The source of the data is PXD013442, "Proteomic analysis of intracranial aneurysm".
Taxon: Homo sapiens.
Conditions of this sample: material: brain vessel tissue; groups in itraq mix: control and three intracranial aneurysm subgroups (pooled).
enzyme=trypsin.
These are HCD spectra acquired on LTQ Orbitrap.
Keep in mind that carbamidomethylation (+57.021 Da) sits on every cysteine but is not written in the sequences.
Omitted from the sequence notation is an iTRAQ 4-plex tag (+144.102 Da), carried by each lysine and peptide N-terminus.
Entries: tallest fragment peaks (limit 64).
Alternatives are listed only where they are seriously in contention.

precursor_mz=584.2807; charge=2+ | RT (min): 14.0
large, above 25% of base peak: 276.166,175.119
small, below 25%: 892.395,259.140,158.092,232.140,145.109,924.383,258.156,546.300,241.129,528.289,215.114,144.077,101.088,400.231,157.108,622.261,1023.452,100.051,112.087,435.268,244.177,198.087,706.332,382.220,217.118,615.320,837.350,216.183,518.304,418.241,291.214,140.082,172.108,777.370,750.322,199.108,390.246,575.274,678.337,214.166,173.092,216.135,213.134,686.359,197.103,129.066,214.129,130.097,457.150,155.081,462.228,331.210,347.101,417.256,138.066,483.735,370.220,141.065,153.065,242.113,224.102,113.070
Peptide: VSSQCADTR [0.99]
Modified residues: only the fixed ones; Molecular formula: C42[13C]3H78N15[15N]O18S; Calculated mass: 1166.5472 Da; Precursor mass error: -0.3 ppm; Explained intensity: 70%; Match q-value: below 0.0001; Taxon: Homo sapiens; Precursor neutral mass: 1166.547 Da; Residues the ladder does not order: none
Ion assignments:
m/z 112.087: Imm-R-NH3
m/z 145.109: intact tag
m/z 157.108: y1-H2O
m/z 158.092: y1-NH3
m/z 175.119: y1
m/z 216.183: a1
m/z 244.177: b1
m/z 258.156: y2-H2O
m/z 259.140: y2-NH3
m/z 276.166: y2
m/z 331.210: b2
m/z 347.101: CAD internal
m/z 390.246: a3
m/z 400.231: b3-H2O
m/z 418.241: b3
m/z 462.228: y4
m/z 518.304: a4
m/z 528.289: b4-H2O
m/z 546.300: b4
m/z 575.274: parent-H2O(2+)
m/z 622.261: y5
m/z 678.337: a5
m/z 706.332: b5
m/z 750.322: y6
m/z 777.370: b6
m/z 837.350: y7
m/z 892.395: b7
m/z 924.383: y8